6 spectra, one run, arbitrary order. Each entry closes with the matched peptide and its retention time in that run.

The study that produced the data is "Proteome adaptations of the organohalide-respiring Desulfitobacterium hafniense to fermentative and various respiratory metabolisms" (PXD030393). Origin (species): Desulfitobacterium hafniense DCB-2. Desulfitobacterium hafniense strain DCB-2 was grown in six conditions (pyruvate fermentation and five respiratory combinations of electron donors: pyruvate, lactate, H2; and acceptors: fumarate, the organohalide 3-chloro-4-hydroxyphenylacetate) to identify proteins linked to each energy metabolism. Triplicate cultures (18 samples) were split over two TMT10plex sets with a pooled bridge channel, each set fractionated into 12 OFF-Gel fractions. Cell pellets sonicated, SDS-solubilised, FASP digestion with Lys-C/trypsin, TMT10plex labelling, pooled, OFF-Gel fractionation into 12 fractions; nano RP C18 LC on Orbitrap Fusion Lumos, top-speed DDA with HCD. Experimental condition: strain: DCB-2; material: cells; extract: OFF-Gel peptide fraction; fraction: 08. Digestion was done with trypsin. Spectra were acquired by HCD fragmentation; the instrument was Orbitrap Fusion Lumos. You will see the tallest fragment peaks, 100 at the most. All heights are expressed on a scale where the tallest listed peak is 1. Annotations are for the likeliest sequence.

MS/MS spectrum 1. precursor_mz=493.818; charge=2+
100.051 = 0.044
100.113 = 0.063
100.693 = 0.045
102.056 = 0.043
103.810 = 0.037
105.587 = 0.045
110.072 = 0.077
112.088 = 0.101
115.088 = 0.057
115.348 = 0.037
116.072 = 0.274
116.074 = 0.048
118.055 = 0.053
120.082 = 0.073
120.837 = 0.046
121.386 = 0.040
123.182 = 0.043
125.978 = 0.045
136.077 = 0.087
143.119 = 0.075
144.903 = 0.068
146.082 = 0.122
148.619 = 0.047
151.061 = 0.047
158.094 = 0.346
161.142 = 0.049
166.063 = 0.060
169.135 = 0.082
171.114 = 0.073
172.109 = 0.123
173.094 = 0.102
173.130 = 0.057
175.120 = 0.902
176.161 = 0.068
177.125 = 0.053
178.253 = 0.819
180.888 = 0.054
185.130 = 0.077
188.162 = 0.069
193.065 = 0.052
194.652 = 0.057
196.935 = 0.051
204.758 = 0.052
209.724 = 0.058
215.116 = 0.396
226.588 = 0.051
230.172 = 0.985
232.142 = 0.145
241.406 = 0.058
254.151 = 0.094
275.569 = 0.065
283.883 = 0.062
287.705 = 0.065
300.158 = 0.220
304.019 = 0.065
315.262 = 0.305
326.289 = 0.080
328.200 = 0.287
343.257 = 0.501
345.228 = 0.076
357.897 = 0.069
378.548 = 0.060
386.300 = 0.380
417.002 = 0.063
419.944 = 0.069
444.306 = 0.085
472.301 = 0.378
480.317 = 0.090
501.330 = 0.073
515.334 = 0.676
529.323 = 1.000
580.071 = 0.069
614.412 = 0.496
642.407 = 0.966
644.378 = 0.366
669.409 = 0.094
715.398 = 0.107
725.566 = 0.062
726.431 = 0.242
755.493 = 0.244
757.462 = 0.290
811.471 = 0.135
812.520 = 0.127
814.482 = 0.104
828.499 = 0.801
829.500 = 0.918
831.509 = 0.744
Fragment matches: imm. E at 102.056, imm. R-NH3 at 112.088, int. GI-CO at 143.119, y1-NH3 at 158.094, int. GI at 171.114, y1 at 175.120, y2-NH3 at 215.116, intact tag at 230.172, y2 at 232.142, int. EGI at 300.158, a1 at 315.262, y3-NH3 at 328.200, b1 at 343.257, y3 at 345.228, a2 at 444.306, b2 at 472.301, a3 at 501.330, y5 at 515.334, b3 at 529.323, a4 at 614.412, b4 at 642.407, y6 at 644.378, b5 at 755.493, b6 at 812.520
Rank 1: [+229.1629]-IEGILGR [95%]
tR = 85.9 min

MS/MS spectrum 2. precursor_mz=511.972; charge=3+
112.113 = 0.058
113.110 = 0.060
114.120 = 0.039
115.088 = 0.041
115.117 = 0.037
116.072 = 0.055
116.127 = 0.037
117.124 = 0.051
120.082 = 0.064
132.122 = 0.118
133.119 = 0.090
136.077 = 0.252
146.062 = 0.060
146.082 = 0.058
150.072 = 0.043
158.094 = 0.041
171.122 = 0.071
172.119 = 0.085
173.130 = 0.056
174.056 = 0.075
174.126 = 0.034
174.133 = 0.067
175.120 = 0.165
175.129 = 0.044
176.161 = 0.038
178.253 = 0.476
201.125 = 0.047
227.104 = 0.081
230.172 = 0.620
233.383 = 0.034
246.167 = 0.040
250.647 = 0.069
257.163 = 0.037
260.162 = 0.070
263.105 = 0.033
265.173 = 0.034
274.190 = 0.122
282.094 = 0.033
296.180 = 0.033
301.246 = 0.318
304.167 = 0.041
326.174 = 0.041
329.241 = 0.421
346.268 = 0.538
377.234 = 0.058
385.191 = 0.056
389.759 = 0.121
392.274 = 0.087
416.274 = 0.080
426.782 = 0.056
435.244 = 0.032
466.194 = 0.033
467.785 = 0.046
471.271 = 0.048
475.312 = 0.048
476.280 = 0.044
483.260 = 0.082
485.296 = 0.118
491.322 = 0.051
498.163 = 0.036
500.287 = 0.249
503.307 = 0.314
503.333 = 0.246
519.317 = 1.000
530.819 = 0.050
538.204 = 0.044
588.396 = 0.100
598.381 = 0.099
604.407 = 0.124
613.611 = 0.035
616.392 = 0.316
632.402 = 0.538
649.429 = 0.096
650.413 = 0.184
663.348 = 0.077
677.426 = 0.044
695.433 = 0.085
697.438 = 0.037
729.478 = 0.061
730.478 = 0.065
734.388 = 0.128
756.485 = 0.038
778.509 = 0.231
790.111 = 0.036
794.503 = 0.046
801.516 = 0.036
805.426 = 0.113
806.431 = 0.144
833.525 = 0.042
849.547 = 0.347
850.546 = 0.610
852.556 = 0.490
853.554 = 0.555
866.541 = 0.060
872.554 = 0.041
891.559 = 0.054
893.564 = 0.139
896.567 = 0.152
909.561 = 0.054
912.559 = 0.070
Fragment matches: imm. Y at 136.077, y1-NH3 at 158.094, y1 at 175.120, intact tag at 230.172, y4++ at 250.647, y2-NH3 at 257.163, y2 at 274.190, b2 at 416.274, a3 at 475.312, y4-NH3 at 483.260, b3-H2O at 485.296, y4 at 500.287, b3 at 503.307, a4 at 588.396, b4-H2O at 598.381, b4 at 616.392, y5 at 663.348, b5 at 729.478, y6 at 734.388, y7 at 805.426
Rank 1: [+229.1629]-SVSIIAAYPEVR [95%]
tR = 91.4 min

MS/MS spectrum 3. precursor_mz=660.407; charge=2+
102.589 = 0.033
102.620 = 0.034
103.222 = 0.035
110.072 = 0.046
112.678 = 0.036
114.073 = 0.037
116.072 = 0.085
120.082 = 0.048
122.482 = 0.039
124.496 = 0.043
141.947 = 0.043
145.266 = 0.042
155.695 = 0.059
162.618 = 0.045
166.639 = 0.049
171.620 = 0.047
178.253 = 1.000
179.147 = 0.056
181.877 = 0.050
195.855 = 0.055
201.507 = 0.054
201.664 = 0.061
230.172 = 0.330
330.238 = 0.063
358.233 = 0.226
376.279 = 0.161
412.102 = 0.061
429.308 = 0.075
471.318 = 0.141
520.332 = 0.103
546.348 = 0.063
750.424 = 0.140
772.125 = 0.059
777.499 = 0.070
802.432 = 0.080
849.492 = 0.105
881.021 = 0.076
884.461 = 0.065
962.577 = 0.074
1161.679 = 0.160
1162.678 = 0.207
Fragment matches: intact tag at 230.172, a1 at 330.238, b1 at 358.233, y1 at 376.279, b2 at 471.318, y3 at 520.332, y5 at 750.424, y6 at 849.492, y7 at 962.577
Rank 1: [+229.1629]-QIVTEGSK[+229.1629] [95%]
tR = 63.5 min

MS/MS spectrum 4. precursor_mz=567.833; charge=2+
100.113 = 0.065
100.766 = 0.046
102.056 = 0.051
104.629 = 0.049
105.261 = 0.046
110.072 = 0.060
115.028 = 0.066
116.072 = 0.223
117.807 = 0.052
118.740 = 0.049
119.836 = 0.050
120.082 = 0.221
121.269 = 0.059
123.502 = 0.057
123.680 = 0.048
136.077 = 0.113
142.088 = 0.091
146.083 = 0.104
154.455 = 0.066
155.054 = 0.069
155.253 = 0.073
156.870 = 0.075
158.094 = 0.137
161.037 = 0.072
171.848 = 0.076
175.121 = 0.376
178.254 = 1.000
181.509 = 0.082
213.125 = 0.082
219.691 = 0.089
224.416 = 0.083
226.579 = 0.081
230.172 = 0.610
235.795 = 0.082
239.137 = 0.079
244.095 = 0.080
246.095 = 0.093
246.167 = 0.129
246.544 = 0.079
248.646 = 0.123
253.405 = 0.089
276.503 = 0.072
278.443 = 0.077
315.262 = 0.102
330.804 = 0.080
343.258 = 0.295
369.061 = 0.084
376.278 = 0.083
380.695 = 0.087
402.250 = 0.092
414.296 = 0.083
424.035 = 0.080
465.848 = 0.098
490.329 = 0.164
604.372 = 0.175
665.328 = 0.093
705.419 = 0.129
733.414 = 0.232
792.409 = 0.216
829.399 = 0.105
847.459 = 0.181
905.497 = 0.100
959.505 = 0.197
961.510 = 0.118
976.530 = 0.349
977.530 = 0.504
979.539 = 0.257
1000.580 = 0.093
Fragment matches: imm. E at 102.056, imm. F at 120.082, y1-NH3 at 158.094, y1 at 175.121, intact tag at 230.172, a1 at 315.262, b1 at 343.258, y3 at 402.250, b2 at 490.329, b3 at 604.372, a4 at 705.419, b4 at 733.414, y6 at 792.409, b5 at 847.459
Rank 1: [+229.1629]-LFNENLR [95%]
tR = 81.3 min

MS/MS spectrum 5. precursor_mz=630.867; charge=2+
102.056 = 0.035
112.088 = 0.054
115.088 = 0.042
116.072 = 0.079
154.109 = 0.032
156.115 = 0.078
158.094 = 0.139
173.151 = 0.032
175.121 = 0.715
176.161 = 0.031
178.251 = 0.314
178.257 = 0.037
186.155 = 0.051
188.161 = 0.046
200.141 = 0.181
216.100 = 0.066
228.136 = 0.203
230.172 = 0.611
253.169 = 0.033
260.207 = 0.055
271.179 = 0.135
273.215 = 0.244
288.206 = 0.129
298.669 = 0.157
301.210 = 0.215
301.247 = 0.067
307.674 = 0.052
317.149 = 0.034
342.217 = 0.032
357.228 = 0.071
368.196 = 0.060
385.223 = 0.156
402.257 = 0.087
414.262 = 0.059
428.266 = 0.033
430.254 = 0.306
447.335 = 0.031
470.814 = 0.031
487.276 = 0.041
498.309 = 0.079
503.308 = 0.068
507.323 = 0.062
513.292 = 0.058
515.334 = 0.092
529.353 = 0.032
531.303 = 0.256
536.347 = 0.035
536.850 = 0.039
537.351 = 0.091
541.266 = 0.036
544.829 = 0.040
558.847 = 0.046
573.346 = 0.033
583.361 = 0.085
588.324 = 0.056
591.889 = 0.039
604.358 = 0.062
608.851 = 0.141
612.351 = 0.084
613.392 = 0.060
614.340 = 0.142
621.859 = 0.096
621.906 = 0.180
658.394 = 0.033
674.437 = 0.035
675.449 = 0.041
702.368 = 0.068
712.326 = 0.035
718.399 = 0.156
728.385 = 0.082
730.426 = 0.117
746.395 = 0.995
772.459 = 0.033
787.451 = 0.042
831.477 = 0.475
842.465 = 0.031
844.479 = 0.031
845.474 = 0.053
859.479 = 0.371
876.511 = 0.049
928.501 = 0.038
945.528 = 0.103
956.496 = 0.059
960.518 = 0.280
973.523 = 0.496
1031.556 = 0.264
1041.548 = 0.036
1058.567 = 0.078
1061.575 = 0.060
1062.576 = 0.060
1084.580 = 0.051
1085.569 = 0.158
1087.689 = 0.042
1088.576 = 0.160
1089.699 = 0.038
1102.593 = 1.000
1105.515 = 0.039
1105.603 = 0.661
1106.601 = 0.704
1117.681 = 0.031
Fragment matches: imm. E at 102.056, imm. R-NH3 at 112.088, y1-NH3 at 158.094, y1 at 175.121, int. NL-CO at 200.141, int. TN at 216.100, int. NL at 228.136, intact tag at 230.172, y2-NH3 at 271.179, a1 at 273.215, y2 at 288.206, b1 at 301.210, int. TTN at 317.149, y3-NH3 at 385.223, a2 at 402.257, b2 at 430.254, y4-NH3 at 498.309, a3 at 503.308, b3-H2O at 513.292, y4 at 515.334, b3 at 531.303, y5-NH3 at 612.351, b4-H2O at 614.340, precursor-H2O++ at 621.859, a5 at 718.399, b5-H2O at 728.385, y6 at 730.426, b5 at 746.395, y7 at 831.477, b6 at 859.479, a7 at 945.528, b7-NH3 at 956.496, y8 at 960.518, b7 at 973.523
Rank 1: [+229.1629]-AETTNLNIR [99%]
tR = 64.7 min

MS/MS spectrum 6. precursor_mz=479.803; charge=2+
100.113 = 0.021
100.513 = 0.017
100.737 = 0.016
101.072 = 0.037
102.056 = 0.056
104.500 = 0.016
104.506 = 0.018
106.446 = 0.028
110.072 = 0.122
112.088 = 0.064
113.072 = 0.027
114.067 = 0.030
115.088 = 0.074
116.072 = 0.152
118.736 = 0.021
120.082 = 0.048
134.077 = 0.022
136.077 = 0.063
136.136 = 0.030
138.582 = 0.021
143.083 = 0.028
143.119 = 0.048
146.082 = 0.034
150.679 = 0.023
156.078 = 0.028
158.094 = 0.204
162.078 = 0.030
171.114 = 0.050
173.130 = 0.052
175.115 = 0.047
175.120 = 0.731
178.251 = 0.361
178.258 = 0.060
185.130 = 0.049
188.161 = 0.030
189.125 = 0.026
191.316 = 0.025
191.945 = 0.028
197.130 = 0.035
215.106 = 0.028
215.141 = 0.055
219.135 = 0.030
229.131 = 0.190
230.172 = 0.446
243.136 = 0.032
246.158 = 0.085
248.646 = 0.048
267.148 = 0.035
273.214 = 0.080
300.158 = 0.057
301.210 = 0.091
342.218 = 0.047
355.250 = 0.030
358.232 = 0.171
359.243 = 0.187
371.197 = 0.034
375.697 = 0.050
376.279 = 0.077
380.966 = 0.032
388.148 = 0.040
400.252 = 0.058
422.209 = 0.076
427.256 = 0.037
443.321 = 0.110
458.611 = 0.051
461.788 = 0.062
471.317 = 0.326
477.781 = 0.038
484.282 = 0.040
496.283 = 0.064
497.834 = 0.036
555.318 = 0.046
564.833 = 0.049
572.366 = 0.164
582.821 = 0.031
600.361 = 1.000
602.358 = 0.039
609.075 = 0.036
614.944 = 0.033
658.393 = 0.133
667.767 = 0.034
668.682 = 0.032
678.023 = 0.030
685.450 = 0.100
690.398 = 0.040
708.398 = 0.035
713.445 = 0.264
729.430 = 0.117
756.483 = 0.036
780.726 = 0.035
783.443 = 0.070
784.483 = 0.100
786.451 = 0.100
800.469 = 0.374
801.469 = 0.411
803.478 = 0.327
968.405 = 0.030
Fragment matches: imm. E at 102.056, imm. R-NH3 at 112.088, int. GL-CO at 143.119, y1-NH3 at 158.094, int. GL at 171.114, y1 at 175.120, int. IA at 185.130, int. LE-CO at 215.141, y2-NH3 at 229.131, intact tag at 230.172, int. LE at 243.136, y2 at 246.158, a1 at 273.214, int. GLE at 300.158, b1 at 301.210, y3-NH3 at 342.218, b2 at 358.232, y3 at 359.243, int. LEIA at 427.256, a3 at 443.321, b3 at 471.317, a4 at 572.366, b4 at 600.361, y6 at 658.393, a5 at 685.450, b5 at 713.445, a6 at 756.483, b6 at 784.483
Rank 1: [+229.1629]-AGLEIAR [95%]
tR = 67.2 min